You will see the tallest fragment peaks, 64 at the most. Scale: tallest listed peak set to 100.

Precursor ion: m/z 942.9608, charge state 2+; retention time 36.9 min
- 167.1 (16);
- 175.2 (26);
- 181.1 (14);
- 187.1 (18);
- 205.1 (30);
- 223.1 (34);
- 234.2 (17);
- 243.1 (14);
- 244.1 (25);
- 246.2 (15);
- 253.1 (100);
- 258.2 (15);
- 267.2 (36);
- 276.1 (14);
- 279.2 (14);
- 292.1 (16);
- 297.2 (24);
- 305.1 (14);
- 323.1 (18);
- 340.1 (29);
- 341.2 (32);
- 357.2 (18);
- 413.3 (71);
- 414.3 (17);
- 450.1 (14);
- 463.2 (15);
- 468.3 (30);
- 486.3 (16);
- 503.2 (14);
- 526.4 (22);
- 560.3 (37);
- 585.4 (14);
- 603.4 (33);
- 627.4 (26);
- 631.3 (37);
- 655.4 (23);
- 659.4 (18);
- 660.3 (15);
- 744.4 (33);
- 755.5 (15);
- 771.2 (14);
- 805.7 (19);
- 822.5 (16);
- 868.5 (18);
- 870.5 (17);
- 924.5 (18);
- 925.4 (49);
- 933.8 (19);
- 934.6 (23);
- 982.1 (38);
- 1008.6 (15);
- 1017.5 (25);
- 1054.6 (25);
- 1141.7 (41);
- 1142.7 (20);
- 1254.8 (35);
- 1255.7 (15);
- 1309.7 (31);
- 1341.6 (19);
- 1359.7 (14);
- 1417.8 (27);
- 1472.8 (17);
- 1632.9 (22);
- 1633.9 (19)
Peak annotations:
253.1	b2+
258.2	y2-H2O+
276.1	y2+
323.1	b3-NH3+
340.1	b3+
413.3	y3+
414.3	y3+ M+1
468.3	b4+
526.4	y4+
603.4	a5+
627.4	y5+
631.3	b5+
744.4	b6+
755.5	y6+
805.7	b14++
868.5	y7+
933.8	parent-H2O++
1017.5	b9+
1054.6	y9+
1141.7	y10+
1142.7	y10+ M+1
1254.8	y11+
1255.7	y11+ M+1
1341.6	b12-H2O+
1359.7	b12+
1417.8	y12+
1472.8	b13+
1632.9	y14+
1633.9	y14+ M+1
Interpretation: HDSQYLSGELQTIHEK
Confidence: confident
Not ruled out: none in contention
PTMs: none; Chemical formula: C81H125N23O29; Calculated monoisotopic mass: 1883.9014 Da; Intensity explained: 52%; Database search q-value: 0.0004; Protein match: Paraflagellar rod component Par4, putative (Tb05.45E22.830, Q57Z01); Taxon: Trypanosoma brucei; Observed mass: 1883.907 Da; Order not shown by the fragments: H1-D2, G8-E9, E15-K16

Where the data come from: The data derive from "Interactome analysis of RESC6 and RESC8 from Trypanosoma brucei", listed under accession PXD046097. Sample from Trypanosoma brucei. Digestion enzyme: trypsin. The fragmentation method was HCD, and the measurements were made on Orbitrap Fusion Lumos. The fragment scans are low resolution (about ±0.5 m/z).